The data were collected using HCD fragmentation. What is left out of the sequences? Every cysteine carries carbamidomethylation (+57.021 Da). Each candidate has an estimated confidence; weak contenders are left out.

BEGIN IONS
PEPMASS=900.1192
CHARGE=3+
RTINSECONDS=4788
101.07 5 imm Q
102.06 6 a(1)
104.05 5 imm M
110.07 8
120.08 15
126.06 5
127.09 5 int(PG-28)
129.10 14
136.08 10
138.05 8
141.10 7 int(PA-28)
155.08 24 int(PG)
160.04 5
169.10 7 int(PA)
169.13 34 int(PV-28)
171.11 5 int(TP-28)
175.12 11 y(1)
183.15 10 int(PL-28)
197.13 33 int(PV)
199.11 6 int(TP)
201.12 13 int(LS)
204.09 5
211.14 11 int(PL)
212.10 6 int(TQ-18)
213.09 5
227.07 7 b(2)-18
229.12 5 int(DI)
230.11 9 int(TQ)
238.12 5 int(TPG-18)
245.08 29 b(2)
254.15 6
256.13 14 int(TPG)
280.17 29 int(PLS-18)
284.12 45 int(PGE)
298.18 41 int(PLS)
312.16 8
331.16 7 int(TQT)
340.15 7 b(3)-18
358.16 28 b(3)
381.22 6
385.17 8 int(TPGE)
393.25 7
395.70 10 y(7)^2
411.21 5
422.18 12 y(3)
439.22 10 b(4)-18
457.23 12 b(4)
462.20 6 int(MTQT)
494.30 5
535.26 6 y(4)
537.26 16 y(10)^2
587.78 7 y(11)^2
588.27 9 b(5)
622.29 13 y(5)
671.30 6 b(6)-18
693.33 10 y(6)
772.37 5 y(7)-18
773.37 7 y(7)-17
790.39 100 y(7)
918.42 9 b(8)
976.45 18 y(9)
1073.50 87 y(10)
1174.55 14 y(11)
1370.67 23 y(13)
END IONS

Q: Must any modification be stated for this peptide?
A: No modifications to list.

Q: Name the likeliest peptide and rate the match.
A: EDIVMTQTPLSLPVTPGEPASISCR - 0.99